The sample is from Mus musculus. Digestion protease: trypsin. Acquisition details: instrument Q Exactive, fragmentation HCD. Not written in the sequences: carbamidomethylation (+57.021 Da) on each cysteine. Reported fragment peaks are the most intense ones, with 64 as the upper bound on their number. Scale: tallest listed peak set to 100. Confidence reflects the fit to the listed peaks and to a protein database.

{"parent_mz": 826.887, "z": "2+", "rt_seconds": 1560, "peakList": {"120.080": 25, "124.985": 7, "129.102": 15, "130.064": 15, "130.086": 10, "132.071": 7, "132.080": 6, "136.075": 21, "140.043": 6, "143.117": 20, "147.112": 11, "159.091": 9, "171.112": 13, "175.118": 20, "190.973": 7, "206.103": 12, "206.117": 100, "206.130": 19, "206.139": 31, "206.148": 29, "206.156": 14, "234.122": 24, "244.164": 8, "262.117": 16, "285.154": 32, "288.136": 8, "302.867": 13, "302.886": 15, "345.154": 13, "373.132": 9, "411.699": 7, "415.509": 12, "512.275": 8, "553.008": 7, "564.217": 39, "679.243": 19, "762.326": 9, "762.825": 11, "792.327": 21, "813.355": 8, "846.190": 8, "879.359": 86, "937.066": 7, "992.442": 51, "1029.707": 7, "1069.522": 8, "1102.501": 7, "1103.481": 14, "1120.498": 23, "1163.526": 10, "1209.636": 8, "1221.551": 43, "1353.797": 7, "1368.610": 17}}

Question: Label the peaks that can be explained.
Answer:
* 175.118 = y1 +R
* 564.217 = y4 +NCD
* 679.243 = y5 +D
* 792.327 = y6 +I
* 879.359 = y7 +S
* 992.442 = y8 +L
* 1120.498 = y9 +Q
* 1221.551 = y10 +T
* 1368.610 = y11 +F
* 171.112 = b2 +GI
* 285.154 = b3 +N
* 1103.481 = y9-NH3
* 143.117 = a2
* 234.122 = int. NF-CO
* 262.117 = int. NF
* 120.080 = F immonium

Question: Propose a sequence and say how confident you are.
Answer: GINFTQLSIDNCDR
P(correct): 0.99

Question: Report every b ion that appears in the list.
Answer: b2 and b3.

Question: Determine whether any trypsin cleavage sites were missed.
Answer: Missed sites: 0.

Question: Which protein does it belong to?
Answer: Titin (Ttn, A2ASS6), residues 25863 to 25876.